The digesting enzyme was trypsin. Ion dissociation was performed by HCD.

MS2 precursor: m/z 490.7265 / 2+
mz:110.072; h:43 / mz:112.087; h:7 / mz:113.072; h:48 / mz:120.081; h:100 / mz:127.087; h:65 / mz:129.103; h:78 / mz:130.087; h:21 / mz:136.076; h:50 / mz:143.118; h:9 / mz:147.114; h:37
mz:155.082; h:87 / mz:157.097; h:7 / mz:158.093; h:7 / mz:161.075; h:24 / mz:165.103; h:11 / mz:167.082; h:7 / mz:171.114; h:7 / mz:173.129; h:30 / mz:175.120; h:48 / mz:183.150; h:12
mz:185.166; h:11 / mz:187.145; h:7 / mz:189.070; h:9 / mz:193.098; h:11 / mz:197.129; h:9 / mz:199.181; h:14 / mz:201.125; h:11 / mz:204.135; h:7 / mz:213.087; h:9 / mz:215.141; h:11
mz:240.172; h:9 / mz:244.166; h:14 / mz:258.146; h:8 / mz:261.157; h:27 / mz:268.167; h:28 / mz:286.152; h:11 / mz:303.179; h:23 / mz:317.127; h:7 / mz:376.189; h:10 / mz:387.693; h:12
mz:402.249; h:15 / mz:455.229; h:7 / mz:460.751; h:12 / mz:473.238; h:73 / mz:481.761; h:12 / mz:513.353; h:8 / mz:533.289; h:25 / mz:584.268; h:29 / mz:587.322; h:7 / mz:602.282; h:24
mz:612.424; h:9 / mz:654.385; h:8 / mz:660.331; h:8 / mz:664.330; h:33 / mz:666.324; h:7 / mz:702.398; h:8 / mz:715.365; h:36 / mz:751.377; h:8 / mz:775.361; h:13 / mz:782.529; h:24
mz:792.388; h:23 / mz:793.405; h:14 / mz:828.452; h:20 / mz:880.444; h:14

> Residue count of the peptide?
Peptide length = 8 residues.

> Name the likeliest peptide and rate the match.
GMQMMVQR, high

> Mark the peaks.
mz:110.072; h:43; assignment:? / mz:112.087; h:7; assignment:R-NH3 immonium / mz:113.072; h:48; assignment:? / mz:120.081; h:100; assignment:? / mz:127.087; h:65; assignment:? / mz:129.103; h:78; assignment:? / mz:130.087; h:21; assignment:? / mz:136.076; h:50; assignment:? / mz:143.118; h:9; assignment:? / mz:147.114; h:37; assignment:?
mz:155.082; h:87; assignment:? / mz:157.097; h:7; assignment:? / mz:158.093; h:7; assignment:y1-NH3 / mz:161.075; h:24; assignment:a2 / mz:165.103; h:11; assignment:? / mz:167.082; h:7; assignment:? / mz:171.114; h:7; assignment:? / mz:173.129; h:30; assignment:? / mz:175.120; h:48; assignment:y1 / mz:183.150; h:12; assignment:?
mz:185.166; h:11; assignment:? / mz:187.145; h:7; assignment:? / mz:189.070; h:9; assignment:b2 / mz:193.098; h:11; assignment:? / mz:197.129; h:9; assignment:? / mz:199.181; h:14; assignment:? / mz:201.125; h:11; assignment:? / mz:204.135; h:7; assignment:? / mz:213.087; h:9; assignment:? / mz:215.141; h:11; assignment:?
mz:240.172; h:9; assignment:? / mz:244.166; h:14; assignment:? / mz:258.146; h:8; assignment:? / mz:261.157; h:27; assignment:? / mz:268.167; h:28; assignment:? / mz:286.152; h:11; assignment:y2-NH3 / mz:303.179; h:23; assignment:y2 / mz:317.127; h:7; assignment:b3 / mz:376.189; h:10; assignment:? / mz:387.693; h:12; assignment:?
mz:402.249; h:15; assignment:y3 / mz:455.229; h:7; assignment:? / mz:460.751; h:12; assignment:? / mz:473.238; h:73; assignment:? / mz:481.761; h:12; assignment:? / mz:513.353; h:8; assignment:? / mz:533.289; h:25; assignment:y4 / mz:584.268; h:29; assignment:? / mz:587.322; h:7; assignment:? / mz:602.282; h:24; assignment:?
mz:612.424; h:9; assignment:? / mz:654.385; h:8; assignment:? / mz:660.331; h:8; assignment:? / mz:664.330; h:33; assignment:y5 / mz:666.324; h:7; assignment:? / mz:702.398; h:8; assignment:? / mz:715.365; h:36; assignment:? / mz:751.377; h:8; assignment:? / mz:775.361; h:13; assignment:y6-NH3 / mz:782.529; h:24; assignment:?
mz:792.388; h:23; assignment:y6 / mz:793.405; h:14; assignment:? / mz:828.452; h:20; assignment:? / mz:880.444; h:14; assignment:?

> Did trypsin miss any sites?
Zero.

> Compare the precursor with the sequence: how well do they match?
That is an error of -1.7 ppm, since the calculated m/z is 490.7274.